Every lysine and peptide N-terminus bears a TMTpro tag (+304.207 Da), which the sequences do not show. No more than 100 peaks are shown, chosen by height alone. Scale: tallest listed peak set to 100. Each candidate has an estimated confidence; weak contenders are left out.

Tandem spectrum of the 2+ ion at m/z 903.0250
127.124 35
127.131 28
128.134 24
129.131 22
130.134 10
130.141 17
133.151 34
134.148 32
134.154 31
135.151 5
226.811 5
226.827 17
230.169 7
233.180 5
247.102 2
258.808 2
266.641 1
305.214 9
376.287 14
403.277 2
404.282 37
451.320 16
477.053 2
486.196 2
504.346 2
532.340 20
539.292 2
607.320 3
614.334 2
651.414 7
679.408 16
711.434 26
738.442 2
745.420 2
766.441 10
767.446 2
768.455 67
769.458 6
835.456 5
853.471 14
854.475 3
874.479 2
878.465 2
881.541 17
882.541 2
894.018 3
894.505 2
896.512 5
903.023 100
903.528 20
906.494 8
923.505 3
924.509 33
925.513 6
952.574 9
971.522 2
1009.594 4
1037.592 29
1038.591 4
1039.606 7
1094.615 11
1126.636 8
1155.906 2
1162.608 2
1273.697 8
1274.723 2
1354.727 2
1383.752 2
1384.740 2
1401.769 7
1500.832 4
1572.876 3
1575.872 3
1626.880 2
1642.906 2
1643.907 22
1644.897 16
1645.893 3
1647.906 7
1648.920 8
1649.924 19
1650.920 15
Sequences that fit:
* VQFSSAIGPYK [0.99]
Molecular formula: C72[13C]14H135N15[15N]4O22 | Theoretical neutral mass: 1804.0380 Da | Precursor error: -1.4 ppm | Share of listed intensity explained: 82% | Bond coverage: 9 of 10 | Measured neutral mass: 1804.035 Da
Peak labels:
m/z 127.124: tag reporter
m/z 127.131: tag reporter
m/z 128.134: tag reporter
m/z 129.131: tag reporter
m/z 130.134: tag reporter
m/z 130.141: tag reporter
m/z 133.151: tag reporter
m/z 134.148: tag reporter
m/z 134.154: tag reporter
m/z 135.151: tag reporter
m/z 305.214: intact tag
m/z 376.287: a1
m/z 404.282: b1
m/z 451.320: y1
m/z 504.346: a2
m/z 532.340: b2
m/z 651.414: a3
m/z 679.408: b3
m/z 711.434: y3
m/z 738.442: a4
m/z 766.441: b4
m/z 767.446: b4 13C
m/z 768.455: y4
m/z 769.458: y4 13C
m/z 835.456: b5-H2O
m/z 853.471: b5
m/z 854.475: b5 13C
m/z 881.541: y5
m/z 882.541: y5 13C
m/z 894.018: precursor-H2O++
m/z 894.505: precursor-NH3++
m/z 896.512: a6
m/z 903.023: precursor++
m/z 903.528: precursor++ 13C
m/z 906.494: b6-H2O
m/z 924.509: b6
m/z 925.513: b6 13C
m/z 952.574: y6
m/z 1009.594: a7
m/z 1037.592: b7
m/z 1038.591: b7 13C
m/z 1039.606: y7
m/z 1094.615: b8
m/z 1126.636: y8
m/z 1273.697: y9
m/z 1354.727: b10
m/z 1383.752: y10-H2O
m/z 1384.740: y10-NH3
m/z 1401.769: y10

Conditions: Enzyme used for proteolysis: trypsin. Acquisition was done on Orbitrap Fusion Lumos.